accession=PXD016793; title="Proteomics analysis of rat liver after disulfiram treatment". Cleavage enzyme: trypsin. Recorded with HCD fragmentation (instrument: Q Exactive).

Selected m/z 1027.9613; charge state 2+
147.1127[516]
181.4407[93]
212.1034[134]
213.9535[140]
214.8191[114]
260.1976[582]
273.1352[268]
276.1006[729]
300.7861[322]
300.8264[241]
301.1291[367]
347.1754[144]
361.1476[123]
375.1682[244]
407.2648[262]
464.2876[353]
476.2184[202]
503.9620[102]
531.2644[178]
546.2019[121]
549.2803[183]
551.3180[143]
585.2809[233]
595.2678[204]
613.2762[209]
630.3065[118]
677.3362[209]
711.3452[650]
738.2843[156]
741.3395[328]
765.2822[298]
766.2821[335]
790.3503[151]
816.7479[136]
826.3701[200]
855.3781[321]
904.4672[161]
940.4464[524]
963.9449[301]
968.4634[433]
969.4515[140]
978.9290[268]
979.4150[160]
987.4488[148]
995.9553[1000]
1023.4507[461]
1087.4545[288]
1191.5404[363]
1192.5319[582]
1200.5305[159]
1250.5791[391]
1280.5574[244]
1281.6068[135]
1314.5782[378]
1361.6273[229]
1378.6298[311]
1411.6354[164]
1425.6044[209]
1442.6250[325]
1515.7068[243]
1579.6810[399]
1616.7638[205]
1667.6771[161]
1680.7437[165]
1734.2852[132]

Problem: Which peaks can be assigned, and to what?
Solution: y1 = 147.1127 | y2 = 260.1976 | y3 = 407.2648 | y4 = 464.2876 | y5 = 551.3180 | y6 = 711.3452 | y7 = 826.3701 | y9 = 1087.4545 | y10 = 1200.5305 | y11 = 1314.5782 | y12 = 1442.6250 | y13 = 1579.6810 | y13 2+ = 790.3503 | y14 = 1680.7437 | y16 2+ = 963.9449 | b3 = 276.1006 | b4 = 375.1682 | b5 = 476.2184 | b6 = 613.2762 | b7 = 741.3395 | b8 = 855.3781 | b9 = 968.4634 | y9-CH4SO = 1023.4507 | y11-CH4SO = 1250.5791 | y12-NH3 = 1425.6044 | y13-CH4SO = 1515.7068 | b3-CH4SO = 212.1034 | b6-CH4SO = 549.2803 | b6-H2O = 595.2678 | b7-CH4SO = 677.3362 | b9-CH4SO = 904.4672 | a4 = 347.1754 | a6 = 585.2809 | parent-CH4SO 2+ = 995.9553

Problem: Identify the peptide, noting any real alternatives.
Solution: GAM(ox)VTHQNIM(ox)NDC(cam)SGFIK
Chance of being right: 99%

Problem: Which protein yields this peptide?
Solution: Long-chain-fatty-acid--CoA ligase 1 (Acsl1, P18163), residues 286 to 303.

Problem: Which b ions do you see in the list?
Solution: b3, b4, b5, b6, b7, b8 and b9.

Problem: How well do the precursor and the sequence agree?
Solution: Theoretical m/z 1027.9583; mass error +3.0 ppm.